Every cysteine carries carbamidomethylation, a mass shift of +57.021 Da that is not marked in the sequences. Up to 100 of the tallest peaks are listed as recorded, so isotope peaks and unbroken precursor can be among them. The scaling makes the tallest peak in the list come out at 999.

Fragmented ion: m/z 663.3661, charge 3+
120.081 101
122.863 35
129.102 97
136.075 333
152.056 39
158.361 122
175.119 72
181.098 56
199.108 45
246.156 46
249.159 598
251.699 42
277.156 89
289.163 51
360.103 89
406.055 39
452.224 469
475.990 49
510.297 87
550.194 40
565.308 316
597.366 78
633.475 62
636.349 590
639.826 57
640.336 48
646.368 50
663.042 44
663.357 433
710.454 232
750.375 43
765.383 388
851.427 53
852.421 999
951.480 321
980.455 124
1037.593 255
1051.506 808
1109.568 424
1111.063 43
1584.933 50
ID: IKQINLPTEVSEAIYNR
Assignment confidence: secure
Mods: none
Mass error: +1.3 ppm
Share of listed intensity explained: 64%
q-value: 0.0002
Protein: Modulator of FtsH protease HflC (hflC, P0ABC5)
Species: Escherichia coli
Identified fragments:
* 136.075 = Y immonium
* 175.119 = y1
* 181.098 = internal PT-H2O
* 199.108 = internal PT
* 249.159 = internal IY-CO
* 277.156 = internal IY
* 289.163 = y2
* 452.224 = y3
* 510.297 = b9-H2O++
* 565.308 = y4
* 597.366 = b5
* 636.349 = y5
* 639.826 = y11++
* 710.454 = b6
* 765.383 = y6
* 852.421 = y7
* 951.480 = y8
* 1037.593 = b9

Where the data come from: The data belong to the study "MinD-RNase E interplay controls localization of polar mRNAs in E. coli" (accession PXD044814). Taxonomy: Escherichia coli. Recorded for this sample: strain: chi1488 (minicell-producing); material: minicells (cell poles); extract: anti-GFP pull-down of MS2-GFP-bound RNA, on-bead tryptic digest. Digestion: trypsin. The peptides were measured on Q Exactive Plus. Peaks come from MaxQuant's processed lists, in which most multiply charged fragments are given as 1+.